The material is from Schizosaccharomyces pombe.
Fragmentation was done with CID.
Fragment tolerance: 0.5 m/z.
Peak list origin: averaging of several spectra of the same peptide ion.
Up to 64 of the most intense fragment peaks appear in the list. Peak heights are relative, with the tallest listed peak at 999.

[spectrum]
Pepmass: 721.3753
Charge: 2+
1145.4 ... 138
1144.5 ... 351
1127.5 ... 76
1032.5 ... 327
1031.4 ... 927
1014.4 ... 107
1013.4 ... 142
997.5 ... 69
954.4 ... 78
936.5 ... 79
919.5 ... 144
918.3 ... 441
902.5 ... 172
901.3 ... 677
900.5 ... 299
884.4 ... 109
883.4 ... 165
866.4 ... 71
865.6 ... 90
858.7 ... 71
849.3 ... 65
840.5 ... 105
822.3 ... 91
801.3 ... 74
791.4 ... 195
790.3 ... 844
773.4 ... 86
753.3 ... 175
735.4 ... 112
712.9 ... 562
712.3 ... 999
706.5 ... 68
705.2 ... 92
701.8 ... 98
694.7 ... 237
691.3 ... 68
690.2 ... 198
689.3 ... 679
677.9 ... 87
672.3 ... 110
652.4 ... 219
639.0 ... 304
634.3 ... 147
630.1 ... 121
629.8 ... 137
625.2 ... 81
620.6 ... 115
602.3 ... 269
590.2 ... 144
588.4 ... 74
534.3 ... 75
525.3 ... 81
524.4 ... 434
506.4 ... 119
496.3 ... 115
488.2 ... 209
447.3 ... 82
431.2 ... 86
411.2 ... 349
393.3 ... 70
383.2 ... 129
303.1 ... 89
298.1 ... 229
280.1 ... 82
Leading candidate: SPIILQTSNGGAHF - 0.99
Modified residues: none | Molecular formula: C64H100N18O20 | Source protein: Fructose-bisphosphate aldolase (fba1, P36580) | Location: 54-67
Fragment annotation: 712.3 [p-H2O^2], 1031.4 [y10], 790.3 [y8], 689.3 [y7], 901.3 [y9-NH3], 918.3 [y9], 524.4 [b5], 1144.5 [y11], 411.2 [b4], 1032.5 [y10 iso1], 639.0 [b13^2], 602.3 [y6], 298.1 [b3], 652.4 [b6], 488.2 [y5], 690.2 [y7 iso1], 791.4 [y8 iso1], 753.3 [b7], 634.3 [b6-H2O], 1013.4 [y10-H2O], 1145.4 [y11 iso1], 383.2 [a4], 496.3 [a5], 735.4 [b7-H2O], 840.5 [b8], 303.1 [y2], 677.9 [y13^2], 431.2 [y4], 280.1 [b3-H2O], 525.3 [b5 iso1], 936.5 [b9-H2O], 954.4 [b9], 1127.5 [y11-NH3], 393.3 [b4-H2O]